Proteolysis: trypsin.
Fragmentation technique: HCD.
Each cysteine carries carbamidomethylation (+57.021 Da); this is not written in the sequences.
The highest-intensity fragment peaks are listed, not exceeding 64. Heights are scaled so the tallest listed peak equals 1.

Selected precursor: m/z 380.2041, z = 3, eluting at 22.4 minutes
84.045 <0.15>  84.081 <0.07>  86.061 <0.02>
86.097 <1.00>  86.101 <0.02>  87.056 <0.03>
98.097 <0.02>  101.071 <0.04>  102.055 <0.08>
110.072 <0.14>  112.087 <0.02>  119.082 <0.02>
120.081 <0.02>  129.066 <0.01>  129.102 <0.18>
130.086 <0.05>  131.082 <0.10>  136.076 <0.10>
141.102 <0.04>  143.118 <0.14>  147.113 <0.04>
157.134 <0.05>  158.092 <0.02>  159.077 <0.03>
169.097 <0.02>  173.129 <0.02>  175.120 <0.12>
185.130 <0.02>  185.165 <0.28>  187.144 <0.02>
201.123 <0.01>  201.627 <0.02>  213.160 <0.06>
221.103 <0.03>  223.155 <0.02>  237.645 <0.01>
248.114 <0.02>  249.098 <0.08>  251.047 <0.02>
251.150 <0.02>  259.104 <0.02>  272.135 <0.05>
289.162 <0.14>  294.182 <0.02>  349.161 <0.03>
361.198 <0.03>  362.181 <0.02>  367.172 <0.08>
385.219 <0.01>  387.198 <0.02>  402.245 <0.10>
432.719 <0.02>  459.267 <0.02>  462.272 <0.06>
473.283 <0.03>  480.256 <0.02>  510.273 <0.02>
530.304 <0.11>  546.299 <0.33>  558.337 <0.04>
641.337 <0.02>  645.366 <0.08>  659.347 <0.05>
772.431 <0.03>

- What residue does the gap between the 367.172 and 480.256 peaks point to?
  The gap comes to 113.084. The residue that fits is leucine or isoleucine (L/I), residue mass 113.084.

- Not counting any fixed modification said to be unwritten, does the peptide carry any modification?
  Nope.

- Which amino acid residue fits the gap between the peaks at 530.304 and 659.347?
  The step is 129.043; glutamate (E) has residue mass 129.043 and matches it.

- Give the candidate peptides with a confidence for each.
  TQHIEGAINR (99%)

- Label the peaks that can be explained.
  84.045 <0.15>[Imm-E-H2O]  84.081 <0.07>[unknown]  86.061 <0.02>[unknown]
86.097 <1.00>[Imm-L/I]  86.101 <0.02>[unknown]  87.056 <0.03>[Imm-N]
98.097 <0.02>[unknown]  101.071 <0.04>[Imm-Q]  102.055 <0.08>[Imm-E]
110.072 <0.14>[Imm-H]  112.087 <0.02>[Imm-R-NH3]  119.082 <0.02>[unknown]
120.081 <0.02>[unknown]  129.066 <0.01>[internal GA]  129.102 <0.18>[unknown]
130.086 <0.05>[unknown]  131.082 <0.10>[unknown]  136.076 <0.10>[unknown]
141.102 <0.04>[unknown]  143.118 <0.14>[unknown]  147.113 <0.04>[unknown]
157.134 <0.05>[internal AI-CO]  158.092 <0.02>[y1-NH3]  159.077 <0.03>[unknown]
169.097 <0.02>[unknown]  173.129 <0.02>[unknown]  175.120 <0.12>[y1]
185.130 <0.02>[internal AI]  185.165 <0.28>[unknown]  187.144 <0.02>[unknown]
201.123 <0.01>[unknown]  201.627 <0.02>[y3²⁺]  213.160 <0.06>[unknown]
221.103 <0.03>[unknown]  223.155 <0.02>[internal HI-CO]  237.645 <0.01>[unknown]
248.114 <0.02>[unknown]  249.098 <0.08>[unknown]  251.047 <0.02>[unknown]
251.150 <0.02>[internal HI]  259.104 <0.02>[unknown]  272.135 <0.05>[y2-NH3]
289.162 <0.14>[y2]  294.182 <0.02>[unknown]  349.161 <0.03>[b3-H2O]
361.198 <0.03>[unknown]  362.181 <0.02>[unknown]  367.172 <0.08>[b3]
385.219 <0.01>[y3-NH3]  387.198 <0.02>[unknown]  402.245 <0.10>[y3]
432.719 <0.02>[unknown]  459.267 <0.02>[unknown]  462.272 <0.06>[unknown]
473.283 <0.03>[y4]  480.256 <0.02>[b4]  510.273 <0.02>[y9-H2O²⁺]
530.304 <0.11>[y5]  546.299 <0.33>[unknown]  558.337 <0.04>[unknown]
641.337 <0.02>[y6-H2O]  645.366 <0.08>[unknown]  659.347 <0.05>[y6]
772.431 <0.03>[y7]

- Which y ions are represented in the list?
  y1, y2, y3, y4, y5, y6 and y7.